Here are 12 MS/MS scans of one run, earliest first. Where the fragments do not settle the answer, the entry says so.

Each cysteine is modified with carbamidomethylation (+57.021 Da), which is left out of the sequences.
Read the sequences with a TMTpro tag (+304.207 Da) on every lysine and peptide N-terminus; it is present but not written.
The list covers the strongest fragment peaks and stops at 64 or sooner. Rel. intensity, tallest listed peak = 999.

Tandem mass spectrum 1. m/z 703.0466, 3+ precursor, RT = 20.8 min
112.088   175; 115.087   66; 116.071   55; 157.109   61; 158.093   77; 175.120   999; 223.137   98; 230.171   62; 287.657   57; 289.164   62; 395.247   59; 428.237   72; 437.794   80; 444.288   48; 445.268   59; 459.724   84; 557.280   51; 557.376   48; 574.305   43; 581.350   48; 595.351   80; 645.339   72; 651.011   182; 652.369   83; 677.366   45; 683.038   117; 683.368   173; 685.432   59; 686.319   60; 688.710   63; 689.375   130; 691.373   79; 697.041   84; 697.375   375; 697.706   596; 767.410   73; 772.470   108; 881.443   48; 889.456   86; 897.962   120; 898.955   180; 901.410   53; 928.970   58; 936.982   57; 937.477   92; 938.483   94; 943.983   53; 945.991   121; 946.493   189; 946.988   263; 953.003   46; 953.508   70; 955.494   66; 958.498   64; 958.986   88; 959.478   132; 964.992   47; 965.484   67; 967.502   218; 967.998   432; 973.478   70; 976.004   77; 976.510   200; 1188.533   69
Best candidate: RLQSIGTENTEENRR
ID confidence: very likely
Precursor error: +3.7 ppm
Explained intensity: 46%
Labelled peaks:
| m/z | ion |
|---|---|
| 112.088 | Imm-R-NH3 |
| 157.109 | y1-H2O |
| 158.093 | y1-NH3 |
| 175.120 | y1 |
| 223.137 | y3 2+ |
| 287.657 | y4 2+ |
| 395.247 | b4 2+ |
| 428.237 | y3-NH3 |
| 445.268 | y3 |
| 459.724 | y7 2+ |
| 557.280 | y4-NH3 |
| 557.376 | b2-NH3 |
| 574.305 | y4 |
| 595.351 | b8 2+ |
| 652.369 | b9 2+ |
| 685.432 | b3-NH3 |
| 686.319 | y5-NH3 |
| 697.041 | parent-H2O 3+ |
| 697.375 | parent-NH3 3+ |
| 697.706 | parent-NH3 3+ M+1 |
| 767.410 | b11 2+ |
| 772.470 | b4-NH3 |
| 901.410 | y7-NH3 |
| 958.498 | b14-NH3 2+ |
| 1188.533 | y10-NH3 |

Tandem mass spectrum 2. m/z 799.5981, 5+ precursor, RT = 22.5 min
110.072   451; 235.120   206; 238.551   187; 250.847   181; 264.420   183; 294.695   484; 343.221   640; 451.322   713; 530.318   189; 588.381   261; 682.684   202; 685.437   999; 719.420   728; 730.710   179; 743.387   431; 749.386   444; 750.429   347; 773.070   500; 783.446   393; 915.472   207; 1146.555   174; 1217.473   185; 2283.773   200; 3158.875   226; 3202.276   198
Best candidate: LKTENAGDQHGGGGGGGSGAAGGGGGENYDDPHK
ID confidence: toss-up
Labelled peaks:
| m/z | ion |
|---|---|
| 110.072 | Imm-H |
| 235.120 | PH internal |
| 294.695 | y2 2+ |
| 343.221 | y3 2+ |
| 451.322 | y1 |
| 588.381 | y2 |
| 685.437 | y3 |
| 719.420 | b8 2+ |
| 749.386 | b19 3+ |
| 773.070 | b20 3+ |
| 783.446 | b9 2+ |

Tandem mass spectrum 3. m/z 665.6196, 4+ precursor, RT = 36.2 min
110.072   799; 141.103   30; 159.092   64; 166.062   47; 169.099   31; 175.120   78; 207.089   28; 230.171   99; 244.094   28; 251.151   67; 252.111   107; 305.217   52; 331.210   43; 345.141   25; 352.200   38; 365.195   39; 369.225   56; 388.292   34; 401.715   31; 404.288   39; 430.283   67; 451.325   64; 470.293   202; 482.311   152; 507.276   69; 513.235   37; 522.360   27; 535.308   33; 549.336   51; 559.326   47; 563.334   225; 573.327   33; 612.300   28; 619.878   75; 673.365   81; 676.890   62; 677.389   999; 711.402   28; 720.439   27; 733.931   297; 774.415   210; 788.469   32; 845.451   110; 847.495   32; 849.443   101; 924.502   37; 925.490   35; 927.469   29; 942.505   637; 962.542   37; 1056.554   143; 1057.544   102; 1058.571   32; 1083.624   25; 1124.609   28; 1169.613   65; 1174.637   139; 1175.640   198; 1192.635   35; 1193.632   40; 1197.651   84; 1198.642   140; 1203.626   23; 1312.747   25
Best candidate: SDKWIDIHNPATNEVVGR
ID confidence: near certain
Precursor error: +4.4 ppm
Explained intensity: 70%
Source protein: Methylmalonate-semialdehyde/malonate-semialdehyde dehydrogenase [acylating], mitochondrial (Aldh6a1, Q9EQ20)
Residues: 53-70
Labelled peaks:
| m/z | ion |
|---|---|
| 110.072 | Imm-H |
| 141.103 | PA-CO internal |
| 159.092 | Imm-W |
| 169.099 | PA internal |
| 175.120 | y1 |
| 244.094 | NE internal |
| 251.151 | IH internal |
| 252.111 | HN internal |
| 305.217 | cleaved tag |
| 331.210 | y3 |
| 345.141 | TNE internal |
| 365.195 | IHN internal |
| 430.283 | y4 |
| 470.293 | b3 2+ |
| 507.276 | b2 |
| 513.235 | PATNE internal |
| 535.308 | b8 3+ |
| 559.326 | y5 |
| 563.334 | b4 2+ |
| 573.327 | b9 3+ |
| 612.300 | PATNEV internal |
| 619.878 | b5 2+ |
| 673.365 | y6 |
| 677.389 | b6 2+ |
| 733.931 | b7 2+ |
| 774.415 | y7 |
| 845.451 | y8 |
| 924.502 | y9-H2O |
| 942.505 | y9 |
| 1056.554 | y10 |

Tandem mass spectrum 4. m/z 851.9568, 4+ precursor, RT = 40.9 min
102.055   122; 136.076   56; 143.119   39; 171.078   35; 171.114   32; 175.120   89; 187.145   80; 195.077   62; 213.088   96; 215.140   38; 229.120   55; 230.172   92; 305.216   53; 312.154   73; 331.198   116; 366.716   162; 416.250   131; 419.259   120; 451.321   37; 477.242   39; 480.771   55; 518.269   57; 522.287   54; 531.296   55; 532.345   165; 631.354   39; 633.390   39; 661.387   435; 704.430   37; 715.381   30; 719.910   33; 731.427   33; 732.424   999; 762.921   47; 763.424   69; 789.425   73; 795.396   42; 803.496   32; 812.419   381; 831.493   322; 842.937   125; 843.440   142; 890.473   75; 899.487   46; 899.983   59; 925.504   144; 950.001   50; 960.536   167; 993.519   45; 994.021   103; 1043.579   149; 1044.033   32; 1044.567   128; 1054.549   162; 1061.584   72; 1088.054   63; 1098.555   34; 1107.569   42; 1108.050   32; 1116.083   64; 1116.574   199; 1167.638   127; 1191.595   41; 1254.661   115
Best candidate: NLEAVETLGSTSTICSDKTGTLTQNR
ID confidence: near certain
Precursor error: +6.8 ppm
Explained intensity: 61%
Labelled peaks:
| m/z | ion |
|---|---|
| 102.055 | Imm-E |
| 143.119 | AV-CO internal |
| 171.114 | AV internal |
| 175.120 | y1 |
| 187.145 | TL-CO internal |
| 215.140 | TL internal |
| 229.120 | VE internal |
| 305.216 | cleaved tag |
| 419.259 | b1 |
| 518.269 | y4 |
| 532.345 | b2 |
| 631.354 | y5 |
| 633.390 | a3 |
| 661.387 | b3 |
| 704.430 | a4 |
| 732.424 | b4 |
| 762.921 | y11 2+ |
| 763.424 | y11 2+ M+1 |
| 789.425 | y7 |
| 803.496 | a5 |
| 831.493 | b5 |
| 842.937 | y12 2+ |
| 843.440 | y12 2+ M+1 |
| 890.473 | y8 |
| 899.487 | y13 2+ |
| 899.983 | y13 2+ M+1 |
| 950.001 | y14 2+ |
| 960.536 | b6 |
| 993.519 | y15 2+ |
| 994.021 | y15 2+ M+1 |
| 1043.579 | b7-H2O |
| 1044.567 | b7-NH3 |
| 1061.584 | b7 |

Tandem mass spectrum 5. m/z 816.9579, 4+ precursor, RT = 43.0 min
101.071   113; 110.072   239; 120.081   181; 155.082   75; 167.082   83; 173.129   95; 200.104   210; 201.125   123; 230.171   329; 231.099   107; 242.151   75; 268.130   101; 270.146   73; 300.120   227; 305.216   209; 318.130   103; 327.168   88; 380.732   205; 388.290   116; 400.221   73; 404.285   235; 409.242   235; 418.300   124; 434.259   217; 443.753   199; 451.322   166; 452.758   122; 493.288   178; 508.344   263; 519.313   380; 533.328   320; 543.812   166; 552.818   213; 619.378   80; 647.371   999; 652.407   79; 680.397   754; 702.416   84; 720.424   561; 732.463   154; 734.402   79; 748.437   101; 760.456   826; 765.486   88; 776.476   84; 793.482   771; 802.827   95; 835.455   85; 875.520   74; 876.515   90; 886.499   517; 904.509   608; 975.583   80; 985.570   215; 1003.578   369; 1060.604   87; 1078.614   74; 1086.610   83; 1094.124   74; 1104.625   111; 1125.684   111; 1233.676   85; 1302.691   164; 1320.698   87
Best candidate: EVFLPSTPGLGMHVEVKDPDGK
ID confidence: very likely
Precursor error: -0.6 ppm
Explained intensity: 32%
Source protein: Transmembrane emp24 domain-containing protein 4 (Tmed4, Q8R1V4)
Residues: 66-87
Labelled peaks:
| m/z | ion |
|---|---|
| 110.072 | Imm-H |
| 120.081 | Imm-F |
| 305.216 | cleaved tag |
| 434.259 | b1 |
| 451.322 | y1 |
| 508.344 | y2 |
| 533.328 | b2 |
| 652.407 | a3 |
| 680.397 | b3 |
| 702.416 | y4-H2O |
| 720.424 | y4 |
| 748.437 | y8 2+ |
| 765.486 | a4 |
| 793.482 | b4 |
| 835.455 | y5 |
| 1060.604 | b7-H2O |
| 1078.614 | b7 |

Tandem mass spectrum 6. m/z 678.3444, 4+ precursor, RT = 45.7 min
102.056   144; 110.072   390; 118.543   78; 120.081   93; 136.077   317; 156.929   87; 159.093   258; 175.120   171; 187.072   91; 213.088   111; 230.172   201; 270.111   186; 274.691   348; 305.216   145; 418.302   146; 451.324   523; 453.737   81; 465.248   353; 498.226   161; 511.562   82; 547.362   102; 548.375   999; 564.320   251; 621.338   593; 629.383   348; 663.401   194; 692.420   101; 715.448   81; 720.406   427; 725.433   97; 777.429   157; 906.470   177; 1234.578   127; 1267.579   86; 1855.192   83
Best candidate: CVGVGESDGSIWNPDGIDPK
ID confidence: very likely
Precursor error: -3.0 ppm
Explained intensity: 65%
Source protein: Glutamate dehydrogenase 1, mitochondrial (Glud1, P26443)
Residues: 327-346
Labelled peaks:
| m/z | ion |
|---|---|
| 102.056 | Imm-E |
| 159.093 | Imm-W |
| 187.072 | GE internal |
| 213.088 | PD internal |
| 270.111 | PDG internal |
| 274.691 | y2 2+ |
| 305.216 | cleaved tag |
| 451.324 | y1 |
| 465.248 | b1 |
| 548.375 | y2 |
| 564.320 | b2 |
| 621.338 | b3 |
| 663.401 | y3 |
| 720.406 | b4 |
| 777.429 | b5 |
| 906.470 | b6 |
| 1234.578 | b10-H2O |

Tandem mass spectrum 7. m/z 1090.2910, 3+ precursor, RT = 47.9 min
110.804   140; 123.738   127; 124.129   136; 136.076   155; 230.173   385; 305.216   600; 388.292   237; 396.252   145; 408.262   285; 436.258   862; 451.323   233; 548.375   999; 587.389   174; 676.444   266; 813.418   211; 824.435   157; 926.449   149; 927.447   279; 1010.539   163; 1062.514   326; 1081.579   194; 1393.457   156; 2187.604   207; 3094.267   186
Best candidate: MPSFGVSAPGKPSLEASLEVGAPK
ID confidence: very likely
Precursor error: +4.7 ppm
Explained intensity: 54%
Source protein: AHNAK nucleoprotein 2 (Ahnak2, A0A7N9VR94)
Labelled peaks:
| m/z | ion |
|---|---|
| 305.216 | cleaved tag |
| 408.262 | a1 |
| 436.258 | b1 |
| 451.323 | y1 |
| 548.375 | y2 |
| 587.389 | PGK internal |
| 824.435 | b5 |
| 1010.539 | b7 |
| 1081.579 | b8 |

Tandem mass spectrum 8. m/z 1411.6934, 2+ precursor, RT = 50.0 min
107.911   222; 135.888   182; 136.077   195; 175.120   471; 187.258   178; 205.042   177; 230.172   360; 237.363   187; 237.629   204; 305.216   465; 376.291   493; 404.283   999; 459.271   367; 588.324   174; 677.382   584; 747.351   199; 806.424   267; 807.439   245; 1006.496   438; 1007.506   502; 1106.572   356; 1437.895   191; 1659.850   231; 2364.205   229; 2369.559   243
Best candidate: VTGDEWGDNYYLVGPYTEQGVR
ID confidence: very likely
Precursor error: +7.2 ppm
Explained intensity: 59%
Source protein: Glycogen [starch] synthase, muscle (Gys1, Q9Z1E4)
Residues: 53-74
Labelled peaks:
| m/z | ion |
|---|---|
| 136.077 | Imm-Y |
| 175.120 | y1 |
| 305.216 | cleaved tag |
| 376.291 | a1 |
| 404.283 | b1 |
| 459.271 | y4 |
| 677.382 | b4 |
| 806.424 | b5 |
| 1006.496 | y9 |
| 1007.506 | y9 M+1 |

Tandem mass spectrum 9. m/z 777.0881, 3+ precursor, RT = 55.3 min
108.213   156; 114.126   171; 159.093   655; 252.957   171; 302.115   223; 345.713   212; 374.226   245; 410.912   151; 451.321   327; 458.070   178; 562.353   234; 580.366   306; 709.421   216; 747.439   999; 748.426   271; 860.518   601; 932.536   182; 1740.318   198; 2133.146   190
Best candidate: TGVAGGLWDVLSCEEK
ID confidence: very likely
Precursor error: +6.2 ppm
Explained intensity: 59%
Source protein: Macrophage mannose receptor 1 (Mrc1, Q61830)
Residues: 605-620
Labelled peaks:
| m/z | ion |
|---|---|
| 159.093 | Imm-W |
| 302.115 | WD internal |
| 451.321 | y1 |
| 562.353 | b3 |
| 580.366 | y2 |
| 747.439 | b6 |
| 860.518 | b7 |

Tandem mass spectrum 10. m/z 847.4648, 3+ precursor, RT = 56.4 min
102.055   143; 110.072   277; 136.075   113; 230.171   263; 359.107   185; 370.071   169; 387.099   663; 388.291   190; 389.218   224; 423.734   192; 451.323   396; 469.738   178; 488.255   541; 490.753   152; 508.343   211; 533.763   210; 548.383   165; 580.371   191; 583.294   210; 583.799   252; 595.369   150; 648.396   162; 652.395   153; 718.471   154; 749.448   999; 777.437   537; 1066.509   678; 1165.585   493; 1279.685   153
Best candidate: TIEECEVILMVGLPGSGK
ID confidence: very likely
Precursor error: -6.3 ppm
Explained intensity: 47%
Source protein: Heterogeneous nuclear ribonucleoprotein U-like protein 2 (Hnrnpul2, Q00PI9)
Residues: 446-463
Labelled peaks:
| m/z | ion |
|---|---|
| 102.055 | Imm-E |
| 451.323 | y1 |
| 508.343 | y2 |
| 595.369 | y3 |
| 648.396 | b3 |
| 652.395 | y4 |
| 749.448 | y5 |
| 777.437 | b4 |
| 1066.509 | b6 |
| 1165.585 | b7 |

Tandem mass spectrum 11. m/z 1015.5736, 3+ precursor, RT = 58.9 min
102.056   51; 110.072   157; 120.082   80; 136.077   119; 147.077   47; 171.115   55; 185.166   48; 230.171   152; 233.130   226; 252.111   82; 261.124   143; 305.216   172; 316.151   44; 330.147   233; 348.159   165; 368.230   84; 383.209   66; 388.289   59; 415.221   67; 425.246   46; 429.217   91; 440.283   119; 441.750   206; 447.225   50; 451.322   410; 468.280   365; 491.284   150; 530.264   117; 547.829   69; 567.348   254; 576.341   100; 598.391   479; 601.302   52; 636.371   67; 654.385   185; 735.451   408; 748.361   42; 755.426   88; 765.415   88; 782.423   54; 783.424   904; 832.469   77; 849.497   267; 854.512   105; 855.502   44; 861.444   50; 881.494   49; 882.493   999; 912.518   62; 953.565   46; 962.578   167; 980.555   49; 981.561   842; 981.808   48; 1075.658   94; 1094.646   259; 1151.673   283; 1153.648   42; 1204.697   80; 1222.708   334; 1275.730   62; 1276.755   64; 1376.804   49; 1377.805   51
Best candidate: YVSEVVIGAPYSVTAELLNHFK
ID confidence: near certain
Precursor error: +3.6 ppm
Explained intensity: 83%
Labelled peaks:
| m/z | ion |
|---|---|
| 102.056 | Imm-E |
| 110.072 | Imm-H |
| 120.082 | Imm-F |
| 136.077 | Imm-Y |
| 171.115 | IG internal |
| 233.130 | PY-CO internal |
| 252.111 | NH internal |
| 261.124 | PY internal |
| 305.216 | cleaved tag |
| 316.151 | VSE internal |
| 330.147 | PYS-H2O internal |
| 348.159 | PYS internal |
| 368.230 | y3 2+ |
| 415.221 | VSEV internal |
| 425.246 | y4 2+ |
| 440.283 | a1 |
| 447.225 | PYSV internal |
| 451.322 | y1 |
| 468.280 | b1 |
| 567.348 | b2 |
| 598.391 | y2 |
| 636.371 | b3-H2O |
| 654.385 | b3 |
| 735.451 | y3 |
| 755.426 | a4 |
| 765.415 | b4-H2O |
| 783.424 | b4 |
| 832.469 | y4-NH3 |
| 849.497 | y4 |
| 882.493 | b5 |
| 953.565 | a6 |
| 962.578 | y5 |
| 981.561 | b6 |
| 1075.658 | y6 |
| 1094.646 | b7 |
| 1151.673 | b8 |
| 1204.697 | y7 |
| 1222.708 | b9 |
| 1376.804 | y9 |
| 1377.805 | y9 M+1 |

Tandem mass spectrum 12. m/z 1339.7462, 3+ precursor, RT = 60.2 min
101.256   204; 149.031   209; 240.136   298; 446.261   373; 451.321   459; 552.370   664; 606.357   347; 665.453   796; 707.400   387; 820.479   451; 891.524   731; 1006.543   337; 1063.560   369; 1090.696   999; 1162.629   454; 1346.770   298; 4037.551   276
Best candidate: EATTLANGVLASLNLPAAIEDVSGDTVPQSILTK
ID confidence: toss-up
Labelled peaks:
| m/z | ion |
|---|---|
| 240.136 | PAA internal |
| 451.321 | y1 |
| 552.370 | y2 |
| 606.357 | b3 |
| 665.453 | y3 |
| 707.400 | b4 |
| 820.479 | b5 |
| 891.524 | b6 |
| 1090.696 | y7 |

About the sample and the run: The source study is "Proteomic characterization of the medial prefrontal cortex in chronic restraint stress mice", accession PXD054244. In terms of species, the sample is from Mus musculus. Conditions of this sample: material: medial prefrontal cortex. Protein cleavage by trypsin. The peptides were measured on Orbitrap Fusion Lumos.